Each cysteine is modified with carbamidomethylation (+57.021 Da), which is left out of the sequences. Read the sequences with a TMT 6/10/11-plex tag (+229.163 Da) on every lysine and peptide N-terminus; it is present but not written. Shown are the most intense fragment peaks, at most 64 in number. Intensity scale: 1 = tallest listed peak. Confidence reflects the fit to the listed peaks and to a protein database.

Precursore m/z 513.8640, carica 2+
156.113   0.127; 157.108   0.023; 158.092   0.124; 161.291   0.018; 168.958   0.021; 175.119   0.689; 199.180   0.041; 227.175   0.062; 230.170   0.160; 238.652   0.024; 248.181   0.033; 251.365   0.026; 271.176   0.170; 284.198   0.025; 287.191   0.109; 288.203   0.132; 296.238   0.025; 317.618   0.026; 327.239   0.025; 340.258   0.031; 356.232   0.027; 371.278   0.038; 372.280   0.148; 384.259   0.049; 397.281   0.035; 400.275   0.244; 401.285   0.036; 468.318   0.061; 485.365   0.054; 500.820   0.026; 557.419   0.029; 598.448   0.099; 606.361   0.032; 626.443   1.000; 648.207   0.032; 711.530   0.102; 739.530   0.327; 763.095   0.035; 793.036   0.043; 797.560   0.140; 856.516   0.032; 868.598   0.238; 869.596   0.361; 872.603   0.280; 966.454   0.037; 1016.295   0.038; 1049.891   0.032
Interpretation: GLLLLLR
How sure: 65%
Other possibilities: GLLILLR (5%); GLILLIR (5%); GLILLLR (5%)
Ions assigned for the leading candidate: [(157.108, "y1-H2O"), (158.092, "y1-NH3"), (175.119, "y1"), (199.180, "LL-CO internal"), (227.175, "LL internal"), (230.170, "cleaved tag"), (271.176, "y2-NH3"), (287.191, "b1"), (288.203, "y2"), (340.258, "LLL internal"), (372.280, "a2"), (384.259, "y3-NH3"), (400.275, "b2"), (401.285, "y3"), (485.365, "a3"), (598.448, "a4"), (626.443, "b4"), (711.530, "a5"), (739.530, "b5")]

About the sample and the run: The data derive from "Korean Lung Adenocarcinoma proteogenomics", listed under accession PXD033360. Species: Homo sapiens. Conditions of this sample: material: lung tissue; clinical group: never-smoker lung adenocarcinoma without EGFR or ALK alteration; extract: tryptic peptides, high-pH reversed-phase fraction, global proteome; fraction: 15. The enzyme used for digestion was trypsin. Instrument used: Q Exactive. Fragmentation used: HCD.